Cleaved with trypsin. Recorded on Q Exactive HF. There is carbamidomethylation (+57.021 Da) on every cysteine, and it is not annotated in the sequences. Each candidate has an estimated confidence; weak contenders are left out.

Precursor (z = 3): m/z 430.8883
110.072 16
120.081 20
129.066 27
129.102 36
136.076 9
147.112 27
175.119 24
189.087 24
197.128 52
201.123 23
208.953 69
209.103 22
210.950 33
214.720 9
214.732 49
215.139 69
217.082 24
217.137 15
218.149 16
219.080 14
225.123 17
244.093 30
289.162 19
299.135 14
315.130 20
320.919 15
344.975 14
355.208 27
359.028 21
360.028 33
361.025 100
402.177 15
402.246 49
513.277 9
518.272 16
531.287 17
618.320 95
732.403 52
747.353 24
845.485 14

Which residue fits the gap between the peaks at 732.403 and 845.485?
The interval measures 113.082 and matches leucine or isoleucine (L/I), residue mass 113.084.

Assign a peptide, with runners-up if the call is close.
AGADMIITYHAK
Assignment confidence: very high, 99%

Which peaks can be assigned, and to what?
110.072 imm H
129.066 b2
129.102 y1-H2O
136.076 imm Y
147.112 y1
201.123 y2-NH3
218.149 y2
244.093 internal GAD
315.130 b4
355.208 y3
402.177 internal TYH
518.272 y4
732.403 y6
845.485 y7